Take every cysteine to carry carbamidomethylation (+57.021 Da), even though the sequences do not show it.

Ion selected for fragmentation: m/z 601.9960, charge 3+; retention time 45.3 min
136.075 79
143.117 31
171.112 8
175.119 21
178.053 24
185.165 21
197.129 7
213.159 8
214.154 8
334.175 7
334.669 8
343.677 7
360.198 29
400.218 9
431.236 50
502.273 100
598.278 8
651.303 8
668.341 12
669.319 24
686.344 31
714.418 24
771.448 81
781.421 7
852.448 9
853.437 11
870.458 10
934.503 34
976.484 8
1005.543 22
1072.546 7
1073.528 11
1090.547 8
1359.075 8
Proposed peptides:
1. QITGNTALAYGIVAAGQR: 99%
Modifications: none | Mass error: +1.3 ppm | Bonds covered: 10 of 17 | Protein match: 2-oxoglutarate ferredoxin oxidoreductase subunit alpha (RAM_02775, A0A9R0NR10) | Order not fixed by the main ion series: Q1-G4, N5-A7, I12-V13, G16-Q17
Fragment assignments: 175.119 = y(1) +R | 360.198 = y(3) +GQ | 431.236 = y(4) +A | 502.273 = y(5) +A | 714.418 = y(7) +IV | 771.448 = y(8) +G | 934.503 = y(9) +Y | 1005.543 = y(10) +A | 400.218 = b(4) | 686.344 = b(7) +NTA | 870.458 = b(9) +LA | 1090.547 = b(11) +YG | 598.278 = b(6)-NH3 | 668.341 = b(7)-H2O | 669.319 = b(7)-NH3 | 781.421 = b(8)-H2O | 852.448 = b(9)-H2O | 853.437 = b(9)-NH3 | 1072.546 = b(11)-H2O | 1073.528 = b(11)-NH3 | 214.154 = a(2) | 143.117 = GI-CO internal | 171.112 = GI internal | 185.165 = IV-CO internal | 213.159 = IV internal | 334.175 = YGI internal | 136.075 = Y immonium

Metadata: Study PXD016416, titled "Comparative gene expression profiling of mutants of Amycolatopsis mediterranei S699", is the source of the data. The biological source of the sample is Amycolatopsis mediterranei S699. The sample: material: cells. Proteins were subjected to digestion with trypsin. Data were collected on Q Exactive.